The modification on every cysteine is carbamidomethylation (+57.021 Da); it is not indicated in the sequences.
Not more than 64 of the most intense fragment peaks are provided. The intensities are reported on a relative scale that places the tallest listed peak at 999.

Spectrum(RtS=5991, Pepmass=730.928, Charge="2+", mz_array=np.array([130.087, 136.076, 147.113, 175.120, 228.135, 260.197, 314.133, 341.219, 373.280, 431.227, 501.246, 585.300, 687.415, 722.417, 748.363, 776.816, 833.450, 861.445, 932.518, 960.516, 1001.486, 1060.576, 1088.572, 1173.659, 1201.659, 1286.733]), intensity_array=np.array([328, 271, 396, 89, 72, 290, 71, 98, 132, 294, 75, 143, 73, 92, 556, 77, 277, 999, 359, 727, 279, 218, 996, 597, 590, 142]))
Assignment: REGLEYLVQLLK - 99%
Formula: C67H113N17O19
Calculated monoisotopic mass: 1459.8399 Da
Cleavages seen: 7 of 11
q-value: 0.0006
Residues the ladder does not order: R1-E5
Peak labels:
861.445	b7+
1088.572	b9+
960.516	b8+
1173.659	a10+
1201.659	b10+
748.363	b6+
147.113	y1+
932.518	a8+
130.087	y1-NH3+
431.227	b7++
260.197	y2+
833.450	a7+
136.076	imm. Y
1060.576	a9+
585.300	b5+
1286.733	y11-H2O+
373.280	y3+
341.219	internal LVQ
722.417	parent-NH3++
228.135	internal VQ

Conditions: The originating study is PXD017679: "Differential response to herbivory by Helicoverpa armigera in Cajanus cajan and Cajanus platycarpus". The analysed material came from Cajanus cajan. Sample details: material: leaf. Protease used: trypsin. The measurements were made on Q Exactive HF.